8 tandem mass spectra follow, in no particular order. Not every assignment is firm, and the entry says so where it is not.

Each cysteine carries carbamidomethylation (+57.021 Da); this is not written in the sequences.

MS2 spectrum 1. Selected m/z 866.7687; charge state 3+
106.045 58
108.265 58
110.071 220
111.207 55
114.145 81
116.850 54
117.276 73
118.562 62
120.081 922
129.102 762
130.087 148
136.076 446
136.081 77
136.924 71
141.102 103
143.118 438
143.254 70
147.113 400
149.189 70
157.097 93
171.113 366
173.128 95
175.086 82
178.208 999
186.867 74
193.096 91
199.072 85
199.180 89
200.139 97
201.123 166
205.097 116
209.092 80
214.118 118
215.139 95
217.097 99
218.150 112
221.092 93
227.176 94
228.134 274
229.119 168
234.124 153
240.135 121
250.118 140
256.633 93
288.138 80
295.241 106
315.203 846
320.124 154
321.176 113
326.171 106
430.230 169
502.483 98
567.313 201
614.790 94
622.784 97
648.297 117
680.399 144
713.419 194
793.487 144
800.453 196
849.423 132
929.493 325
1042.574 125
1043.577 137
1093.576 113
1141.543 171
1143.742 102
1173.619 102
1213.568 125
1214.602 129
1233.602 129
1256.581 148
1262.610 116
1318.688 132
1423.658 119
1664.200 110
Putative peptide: not identified

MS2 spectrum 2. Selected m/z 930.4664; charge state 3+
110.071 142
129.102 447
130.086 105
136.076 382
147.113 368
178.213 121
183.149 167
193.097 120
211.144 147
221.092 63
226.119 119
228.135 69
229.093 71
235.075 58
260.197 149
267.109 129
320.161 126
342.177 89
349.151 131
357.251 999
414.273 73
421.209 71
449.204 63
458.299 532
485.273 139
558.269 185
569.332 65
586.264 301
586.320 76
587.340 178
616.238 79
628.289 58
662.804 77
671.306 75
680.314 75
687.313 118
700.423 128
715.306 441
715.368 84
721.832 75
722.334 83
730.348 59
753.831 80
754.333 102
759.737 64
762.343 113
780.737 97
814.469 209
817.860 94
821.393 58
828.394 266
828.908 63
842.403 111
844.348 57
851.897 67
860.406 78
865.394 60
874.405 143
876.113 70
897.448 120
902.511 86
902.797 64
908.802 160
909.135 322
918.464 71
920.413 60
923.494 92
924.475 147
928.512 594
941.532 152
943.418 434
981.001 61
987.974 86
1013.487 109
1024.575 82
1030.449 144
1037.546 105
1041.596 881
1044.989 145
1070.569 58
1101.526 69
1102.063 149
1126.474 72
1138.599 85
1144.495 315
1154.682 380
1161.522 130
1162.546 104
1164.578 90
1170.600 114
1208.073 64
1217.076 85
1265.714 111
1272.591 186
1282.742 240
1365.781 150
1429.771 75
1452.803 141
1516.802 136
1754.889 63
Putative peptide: VGYEHELDSNKSM(ox)QILNNIETPLK at M+1 (prob. 99%)
PTMs: oxidation on M13
Calculated mass: 2787.3749 Da
Intensity explained: 80%
Bond coverage: 21 of 23
Peak labels: y3+ (357.251), y9+ (1041.596), y8+ (928.512), y4+ (458.299), a2+ (129.102), b6+ (715.306), b8+ (943.418), imm Y (136.076), y10+ (1154.682), y1+ (147.113), precursor-CH4SO+++ isotope (909.135), b10+ (1144.495), b5+ (586.264), b7+ (828.394), y11+ (1282.742), y7+ (814.469), b11+ (1272.591), a5+ (558.269), y5+ (587.340), int PL-CO (183.149), precursor-CH4SO+++ (908.802), y12-CH4SO+ (1365.781), y19++ (1102.063), y2+ (260.197), int PL (211.144), b18++ (1044.989), b9+ (1030.449), b15++ (874.405), imm H (110.071), y13-CH4SO+ (1452.803), y13+ (1516.802), b6-H2O++ (349.151), int EH (267.109), y6+ (700.423), b3+ (320.161), int GY-CO (193.097), a6+ (687.313), y20++ (1170.600), y11-NH3+ (1265.714), y18++ (1037.546), y1-NH3+ (130.086), b13++ isotope (754.333), b14++ (817.860), y16++ (923.494), int LNN (342.177), b17++ (987.974), y20-CH4SO++ (1138.599), y9-NH3+ (1024.575), b13++ (753.831), b12-H2O++ (671.306), b12++ (680.314), y12+ (1429.771), b10-H2O+ (1126.474), int NN (229.093), a4+ (421.209), b19++ (1101.526), int LN (228.135), y5-H2O+ (569.332), b21-NH3++ (1208.073), b4+ (449.204), int GY (221.092), y17++ (981.001), b15-H2O++ (865.394), b11-NH3++ (628.289), int SM(ox) (235.075)

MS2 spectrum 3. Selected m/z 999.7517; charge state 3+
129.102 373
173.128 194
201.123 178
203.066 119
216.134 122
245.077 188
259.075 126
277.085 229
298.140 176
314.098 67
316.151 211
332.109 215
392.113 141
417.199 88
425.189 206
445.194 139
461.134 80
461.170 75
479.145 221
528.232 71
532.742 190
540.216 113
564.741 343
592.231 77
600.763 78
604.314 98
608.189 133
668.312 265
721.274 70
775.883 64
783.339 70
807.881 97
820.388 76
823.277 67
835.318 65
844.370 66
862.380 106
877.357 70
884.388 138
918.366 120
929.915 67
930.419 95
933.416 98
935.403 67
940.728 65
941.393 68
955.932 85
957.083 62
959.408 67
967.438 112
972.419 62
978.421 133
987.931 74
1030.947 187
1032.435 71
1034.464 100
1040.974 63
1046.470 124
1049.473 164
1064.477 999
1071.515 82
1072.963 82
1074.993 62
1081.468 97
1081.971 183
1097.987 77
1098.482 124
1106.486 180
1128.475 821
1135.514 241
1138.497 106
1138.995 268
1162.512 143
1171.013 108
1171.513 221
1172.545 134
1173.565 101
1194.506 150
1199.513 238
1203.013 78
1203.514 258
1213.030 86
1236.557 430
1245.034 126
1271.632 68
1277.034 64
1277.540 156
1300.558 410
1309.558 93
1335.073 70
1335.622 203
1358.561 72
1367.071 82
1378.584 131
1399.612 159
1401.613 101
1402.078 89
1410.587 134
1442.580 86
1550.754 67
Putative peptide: ISDEM(ox)ENTSDEDSKVTAPM(ox)TDKDMM(ox)K at M+1 (prob. 50%); alternatively ISDEM(ox)ENTSDEDSKVTAPM(ox)TDKDM(ox)MK at M+1 (prob. 45%)
Same sequence; the site is what is uncertain.
Peak labels, assuming the first: y9-CH4SO+ (1064.477), y9+ (1128.475), y11-CH4SO+ (1236.557), y11+ (1300.558), y1-H2O+ (129.102), y9++ (564.741), y20++ isotope (1138.995), y5+ (668.312), y21++ isotope (1203.514), y10-CH4SO+ (1135.514), y10+ (1199.513), int SDEM(ox) (479.145), y21-CH4SO++ isotope (1171.513), int SDE (332.109), b3+ (316.151), y3+ (425.189), y12-CH4SO+ (1335.622), a2+ (173.128), y9-CH4SO++ (532.742), y18++ (1030.947), y19++ isotope (1081.971), y20-CH4SO++ (1106.486), b2+ (201.123), b3-H2O+ (298.140), y19-CH4SO++ (1049.473), y21-NH3++ (1194.506), int DEM(ox) (392.113), b4+ (445.194), y7+ (884.388), y17-H2O++ (978.421), y4+ (540.216), y21-CH4SO++ (1171.013), y20++ (1138.497), y5-CH4SO+ (604.314), y14++ (807.881), y19++ (1081.468), y16++ isotope (930.419), a4+ (417.199), y19-NH3++ (1072.963), y21++ (1203.013), b5+ (592.231), y7-CH4SO+ (820.388), int PM(ox)TD (461.170), b5-CH4SO+ (528.232), y6+ (783.339), b6+ (721.274), y14-CH4SO+ (1550.754), int SDE-H2O (314.098), y16++ (929.915), b9-CH4SO+ (959.408), b7+ (835.318), y14-CH4SO++ (775.883)

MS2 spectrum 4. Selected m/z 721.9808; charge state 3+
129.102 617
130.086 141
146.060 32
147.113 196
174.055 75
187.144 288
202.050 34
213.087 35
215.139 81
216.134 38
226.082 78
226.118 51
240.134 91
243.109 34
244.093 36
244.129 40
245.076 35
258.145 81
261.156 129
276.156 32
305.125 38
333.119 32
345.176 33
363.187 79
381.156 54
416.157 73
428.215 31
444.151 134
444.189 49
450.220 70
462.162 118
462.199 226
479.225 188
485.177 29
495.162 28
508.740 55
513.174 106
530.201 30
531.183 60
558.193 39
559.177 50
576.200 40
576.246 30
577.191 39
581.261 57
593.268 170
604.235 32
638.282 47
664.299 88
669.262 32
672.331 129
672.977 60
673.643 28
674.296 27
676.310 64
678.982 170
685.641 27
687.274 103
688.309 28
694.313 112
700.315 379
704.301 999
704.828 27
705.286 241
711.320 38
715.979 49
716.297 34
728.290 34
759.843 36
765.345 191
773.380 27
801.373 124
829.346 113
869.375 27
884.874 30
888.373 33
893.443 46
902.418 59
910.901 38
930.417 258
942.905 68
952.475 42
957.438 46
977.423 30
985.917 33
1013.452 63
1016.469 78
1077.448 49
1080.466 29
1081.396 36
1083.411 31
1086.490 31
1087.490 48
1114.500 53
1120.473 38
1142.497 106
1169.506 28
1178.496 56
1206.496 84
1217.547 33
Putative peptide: TIGREDEEM(ox)EKTM(ox)MSSEK at M+1 (prob. 95%); alternatively TIGREDEEM(ox)EKTMM(ox)SSEK at M+1 (prob. 5%)
Same sequence; the site is what is uncertain.
PTMs: oxidation on M9 and oxidation on M13
Calculated mass: 2161.9177 Da
Intensity explained: 44%
Bond coverage: 13 of 17
Peak labels, assuming the first: y1-H2O+ (129.102), precursor-CH4SO+++ (700.315), a2+ (187.144), b8+ (930.417), y1+ (147.113), y7-CH4SO+ (765.345), y8++ (479.225), y1-NH3+ (130.086), b6+ (672.331), b7+ (801.373), y7+ (829.346), b10-CH4SO+ (1142.497), y6-CH4SO+ (664.299), b10+ (1206.496), b2+ (215.139), y2-H2O+ (258.145), y3+ (363.187), y4+ (450.220), b9-CH4SO+ (1013.452), a8+ (902.418), y5+ (581.261), a10+ (1178.496), b9+ (1077.448), y9+ isotope (1087.490), y8+ (957.438), y8-CH4SO+ (893.443), y6+ (728.290), y3-H2O+ (345.176), y2+ (276.156), y9+ (1086.490), y10-CH4SO+ (1169.506), a7+ (773.380)

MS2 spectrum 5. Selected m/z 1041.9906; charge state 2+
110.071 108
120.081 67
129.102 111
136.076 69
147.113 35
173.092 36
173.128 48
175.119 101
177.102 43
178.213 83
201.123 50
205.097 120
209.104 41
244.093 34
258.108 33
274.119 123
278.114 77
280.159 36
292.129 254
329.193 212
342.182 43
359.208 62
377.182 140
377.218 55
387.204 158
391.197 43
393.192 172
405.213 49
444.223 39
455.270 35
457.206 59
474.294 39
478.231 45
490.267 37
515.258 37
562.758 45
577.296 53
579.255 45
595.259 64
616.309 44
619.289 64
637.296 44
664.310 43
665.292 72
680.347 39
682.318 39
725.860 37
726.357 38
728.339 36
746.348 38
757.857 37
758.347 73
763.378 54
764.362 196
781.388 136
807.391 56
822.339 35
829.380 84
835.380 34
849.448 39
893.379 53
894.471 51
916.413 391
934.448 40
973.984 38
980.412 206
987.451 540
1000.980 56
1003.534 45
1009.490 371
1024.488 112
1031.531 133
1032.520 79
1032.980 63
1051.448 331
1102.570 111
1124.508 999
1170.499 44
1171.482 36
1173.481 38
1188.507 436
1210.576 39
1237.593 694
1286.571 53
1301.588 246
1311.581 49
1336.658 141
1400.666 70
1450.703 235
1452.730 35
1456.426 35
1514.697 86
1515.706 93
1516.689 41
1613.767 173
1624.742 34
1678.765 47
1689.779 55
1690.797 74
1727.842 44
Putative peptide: GFSIYNVIHASANEADAM(ox)R at M+1 (prob. 99%)
PTMs: oxidation on M18
Calculated mass: 2080.9636 Da
Intensity explained: 81%
Bond coverage: 14 of 18
Peak labels: y11-CH4SO+ (1124.508), y12-CH4SO+ (1237.593), y10-CH4SO+ (987.451), y11+ (1188.507), y9-CH4SO+ (916.413), precursor-CH4SO++ (1009.490), y10+ (1051.448), b3+ (292.129), y12+ (1301.588), y14-CH4SO+ (1450.703), y3-CH4SO+ (329.193), y9+ (980.412), b7-NH3+ (764.362), y15-CH4SO+ (1613.767), y3+ (393.192), b4-H2O+ (387.204), y13-CH4SO+ (1336.658), int YNV (377.182), b7+ (781.388), b9+ (1031.531), b3-H2O+ (274.119), b2+ (205.097), b10+ (1102.570), imm H (110.071), y1+ (175.119), y14+ isotope (1515.706), y14+ (1514.697), y8-CH4SO+ (829.380), b9+ isotope (1032.520), b16+ isotope (1690.797), y7-CH4SO+ (758.347), b6-NH3+ (665.292), y13+ (1400.666), imm Y (136.076), imm F (120.081), precursor-NH3++ (1032.980), b16+ (1689.779), a4+ (377.218), b7-H2O+ (763.378), y8+ (893.379), b8+ (894.471), b4+ (405.213), int SIYN (478.231), a9+ (1003.534), y5+ (579.255), y11-H2O+ (1170.499), b6-H2O+ (664.310), int IYN (391.197), a2+ (177.102), y14+ 2nd isotope (1516.689), b6+ (682.318), y4-CH4SO+ (444.223), y14-CH4SO++ isotope (726.357), y14++ (757.857), y5-CH4SO+ (515.258), int IYNV (490.267), y14-CH4SO++ (725.860), y11-NH3+ (1171.482), y7+ (822.339), int ADA (258.108)

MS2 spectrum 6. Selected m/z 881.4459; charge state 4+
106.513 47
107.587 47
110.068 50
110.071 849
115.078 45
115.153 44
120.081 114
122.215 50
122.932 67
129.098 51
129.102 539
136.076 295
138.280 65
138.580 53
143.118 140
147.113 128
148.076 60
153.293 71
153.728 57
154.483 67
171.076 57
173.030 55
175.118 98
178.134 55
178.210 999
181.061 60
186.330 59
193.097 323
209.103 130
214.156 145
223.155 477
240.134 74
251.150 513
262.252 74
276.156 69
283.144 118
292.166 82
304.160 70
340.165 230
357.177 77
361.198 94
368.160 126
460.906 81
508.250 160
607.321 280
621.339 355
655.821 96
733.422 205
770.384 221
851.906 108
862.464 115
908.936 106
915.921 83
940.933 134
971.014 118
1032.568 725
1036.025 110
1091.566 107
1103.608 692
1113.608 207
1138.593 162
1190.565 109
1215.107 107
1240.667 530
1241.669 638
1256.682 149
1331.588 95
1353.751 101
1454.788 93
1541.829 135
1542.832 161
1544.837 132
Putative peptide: not identified

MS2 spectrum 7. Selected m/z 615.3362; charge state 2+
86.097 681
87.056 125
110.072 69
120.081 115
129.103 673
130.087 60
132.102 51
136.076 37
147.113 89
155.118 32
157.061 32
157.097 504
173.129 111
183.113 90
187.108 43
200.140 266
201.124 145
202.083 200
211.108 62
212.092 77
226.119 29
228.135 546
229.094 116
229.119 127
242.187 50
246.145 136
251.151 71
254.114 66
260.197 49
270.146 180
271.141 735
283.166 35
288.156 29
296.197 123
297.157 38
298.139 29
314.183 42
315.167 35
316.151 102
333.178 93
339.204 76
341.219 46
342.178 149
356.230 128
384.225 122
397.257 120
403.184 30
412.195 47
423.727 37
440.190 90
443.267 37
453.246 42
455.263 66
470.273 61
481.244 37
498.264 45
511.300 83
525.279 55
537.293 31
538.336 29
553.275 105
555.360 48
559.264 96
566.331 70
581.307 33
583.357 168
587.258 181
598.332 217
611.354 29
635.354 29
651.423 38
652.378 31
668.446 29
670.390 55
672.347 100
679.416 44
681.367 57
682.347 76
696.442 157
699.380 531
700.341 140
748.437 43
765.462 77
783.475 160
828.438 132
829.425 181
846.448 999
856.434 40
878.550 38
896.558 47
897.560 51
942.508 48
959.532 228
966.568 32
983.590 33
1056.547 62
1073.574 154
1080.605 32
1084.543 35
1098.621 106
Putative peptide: (ac)-LNIFTSNHLK at M+1 (prob. 90%)
PTMs: acetylation on the N-terminus
Calculated mass: 1227.6612 Da
Intensity explained: 43%
Bond coverage: 9 of 9
Peak labels: y7+ (846.448), imm L/I (86.097), y1-H2O+ (129.103), y6+ (699.380), y8+ (959.532), y5+ (598.332), y7-NH3+ (829.425), b2+ (270.146), y9+ (1073.574), y7-H2O+ (828.438), imm N (87.056), y3+ (397.257), imm F (120.081), int TSNH (440.190), y1+ (147.113), y4+ (511.300), y6-NH3+ (682.347), imm H (110.072), y9-NH3+ (1056.547), y1-NH3+ (130.087), y6-H2O+ (681.367), y2-H2O+ (242.187), y2+ (260.197), y8-NH3+ (942.508), y7++ (423.727), y5-NH3+ (581.307), y9++ (537.293)

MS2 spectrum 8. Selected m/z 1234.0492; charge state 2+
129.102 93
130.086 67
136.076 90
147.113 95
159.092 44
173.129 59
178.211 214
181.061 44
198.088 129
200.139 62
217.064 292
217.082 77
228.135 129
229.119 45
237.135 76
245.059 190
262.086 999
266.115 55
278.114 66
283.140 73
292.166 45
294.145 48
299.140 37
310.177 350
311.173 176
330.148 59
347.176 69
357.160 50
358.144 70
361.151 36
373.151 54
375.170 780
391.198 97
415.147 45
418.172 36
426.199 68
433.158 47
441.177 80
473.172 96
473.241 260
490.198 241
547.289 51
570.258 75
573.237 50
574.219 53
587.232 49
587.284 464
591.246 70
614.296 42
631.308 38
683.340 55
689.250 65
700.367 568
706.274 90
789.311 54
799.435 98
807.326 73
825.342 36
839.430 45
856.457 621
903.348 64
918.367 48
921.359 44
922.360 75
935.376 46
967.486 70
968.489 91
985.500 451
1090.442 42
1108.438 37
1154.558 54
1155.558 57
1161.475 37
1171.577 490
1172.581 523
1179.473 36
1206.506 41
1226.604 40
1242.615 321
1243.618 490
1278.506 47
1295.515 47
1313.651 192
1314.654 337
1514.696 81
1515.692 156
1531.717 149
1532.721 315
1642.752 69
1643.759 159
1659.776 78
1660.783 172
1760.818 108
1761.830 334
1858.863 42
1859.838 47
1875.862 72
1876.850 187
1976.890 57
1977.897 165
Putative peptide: M(ox)NIDTDTQW(ox)AAW(ox)EGVLNYYK at M+1 (prob. 85%); alternatively M(ox)NIDTDTQ(deam)W(ox)AAW(ox)EGVLNYYK (prob. 15%)
The 1 Da shift has two readings: isotope or deamidation.
PTMs: oxidation on M1, oxidation on W9 and oxidation on W12
Calculated mass: 2465.0845 Da
Intensity explained: 68%
Bond coverage: 15 of 19
Peak labels, assuming the first: b2+ (262.086), b3+ (375.170), y7+ (856.457), y5+ (700.367), y4+ (587.284), y8+ (985.500), y2+ (310.177), y14+ isotope (1761.830), y12+ isotope (1532.721), y3+ (473.241), b4+ (490.198), b2-NH3+ (245.059), y15+ isotope (1876.850), b3-CH4SO+ (311.173), y13+ isotope (1660.783), y16+ isotope (1977.897), y13-NH3+ isotope (1643.759), y12-NH3+ isotope (1515.692), y12+ (1531.717), b2-CH4SO+ (198.088), int NI (228.135), y14+ (1760.818), y6+ (799.435), int LNY (391.198), b4-NH3+ (473.172), y1+ (147.113), y1-H2O+ (129.102), y8-H2O+ isotope (968.489), b6+ (706.274), imm Y (136.076), y12-NH3+ (1514.696), int NYY (441.177), y13+ (1659.776), int DT (217.082), y4-NH3+ (570.258), b7+ (807.326), y15+ (1875.862), b5+ (591.246), y8-H2O+ (967.486), b3-NH3+ (358.144), y13-NH3+ (1642.752), a3+ (347.176), b4-CH4SO+ (426.199), y1-NH3+ (130.086), int NY (278.114), b6-NH3+ (689.250), int NI-CO (200.139), y16+ (1976.890), y5-NH3+ (683.340), b7-H2O+ (789.311), b5-NH3+ (574.219), b5-H2O+ (573.237), b3-H2O+ (357.160), int DTDT (433.158), b8+ (935.376), int ID (229.119), y7-NH3+ (839.430), y2-H2O+ (292.166), imm W (159.092)

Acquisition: The sample comes from Borreliella burgdorferi. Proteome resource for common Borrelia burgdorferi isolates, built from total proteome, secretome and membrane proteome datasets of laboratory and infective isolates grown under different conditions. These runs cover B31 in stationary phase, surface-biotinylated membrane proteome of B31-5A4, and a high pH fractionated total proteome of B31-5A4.